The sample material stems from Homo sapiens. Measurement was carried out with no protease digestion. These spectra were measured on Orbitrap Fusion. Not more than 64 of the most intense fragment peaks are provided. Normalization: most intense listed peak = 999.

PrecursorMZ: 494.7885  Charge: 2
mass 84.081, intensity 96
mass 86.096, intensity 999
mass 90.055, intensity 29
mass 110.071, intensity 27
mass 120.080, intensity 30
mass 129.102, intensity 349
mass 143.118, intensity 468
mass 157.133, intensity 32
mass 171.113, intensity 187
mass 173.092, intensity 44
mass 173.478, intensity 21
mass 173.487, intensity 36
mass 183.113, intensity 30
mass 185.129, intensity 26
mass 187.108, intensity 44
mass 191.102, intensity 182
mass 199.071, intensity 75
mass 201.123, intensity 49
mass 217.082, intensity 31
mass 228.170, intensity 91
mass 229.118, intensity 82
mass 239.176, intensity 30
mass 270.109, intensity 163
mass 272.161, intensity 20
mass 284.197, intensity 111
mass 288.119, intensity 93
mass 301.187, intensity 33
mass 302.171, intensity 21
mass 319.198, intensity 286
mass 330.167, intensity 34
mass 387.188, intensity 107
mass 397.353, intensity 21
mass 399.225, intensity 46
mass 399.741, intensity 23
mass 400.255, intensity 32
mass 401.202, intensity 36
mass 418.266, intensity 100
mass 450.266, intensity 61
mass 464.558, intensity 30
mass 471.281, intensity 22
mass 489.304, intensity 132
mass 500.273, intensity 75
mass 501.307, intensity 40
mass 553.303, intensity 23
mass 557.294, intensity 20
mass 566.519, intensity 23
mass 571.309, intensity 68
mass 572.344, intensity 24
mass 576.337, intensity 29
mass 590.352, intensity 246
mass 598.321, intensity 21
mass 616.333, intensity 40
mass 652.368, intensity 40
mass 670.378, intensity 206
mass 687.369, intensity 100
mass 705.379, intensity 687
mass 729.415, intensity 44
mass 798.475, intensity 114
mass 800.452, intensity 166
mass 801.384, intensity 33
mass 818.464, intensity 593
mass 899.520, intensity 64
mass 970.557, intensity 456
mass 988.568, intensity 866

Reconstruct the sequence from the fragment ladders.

Precursor: m/z 494.7885; charge: 2+; neutral mass: 987.562 Da.

Reading from the C-terminal end, the y series starts at water plus a proton (19.018):
y1 90.055: +71.037 = A
y2 191.102: +101.047 = T
y3 319.198: +128.096 = K
y4 418.266: +99.068 = V
y5 489.304: +71.038 = A
y6 590.352: +101.048 = T
y7 705.379: +115.027 = D
y8 818.464: +113.085 = L/I
Gap from the last y ion to MH+: 170.11 = a gap that could be A + V, or G + L/I

b ions in order from the N-terminus, measured from a proton (1.007):
b2 171.113: +170.106 = a gap that could be A + V, or G + L/I
b3 284.197: +113.084 = L/I
b4 399.225: +115.028 = D
b5 500.273: +101.048 = T
b6 571.309: +71.036 = A
b7 670.378: +99.069 = V
b8 798.475: +128.097 = K
b9 899.520: +101.045 = T
Interval from the last b ion to the full peptide (MH+ less H2O): 71.04 = A

The steps fix (170.106 Da)LDTAVKTA, where a mass stands for residues that they leave open. Leu and Ile weigh the same, so both are written L.

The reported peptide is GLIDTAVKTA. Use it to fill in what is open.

170.106 Da is GL, whose residues add up to 170.106.
Whole peptide: calculated 987.560 Da, measured 987.562.

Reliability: high, 99%
Ion assignments:
immonium L/I	86.096
p	988.568
y7	705.379
y8	818.464
a2	143.118
y3	319.198
y6	590.352
b7	670.378
b2	171.113
y2	191.102
y8-18	800.452
internal-DTA-18	270.109
y5	489.304
b8	798.475
b3	284.197
internal-DTAV	387.188
y7-18	687.369
y4	418.266
immonium K-17	84.081
internal-DTA	288.119
internal-VK	228.170
internal-ID	229.118
internal-DT-18	199.071
b5	500.273
b6	571.309
b9	899.520
b9^2+	450.266
internal-ID-28	201.123
b4	399.225
y2-18	173.092
b7-18	652.368
internal-IDTA	401.202
internal-IDT	330.167
y3-18	301.187
y4-18	400.255
internal-DT	217.082
y1	90.055
y6-18	572.344
b6-18	553.303
b8^2+	399.741
y3-17	302.171
internal-TAV	272.161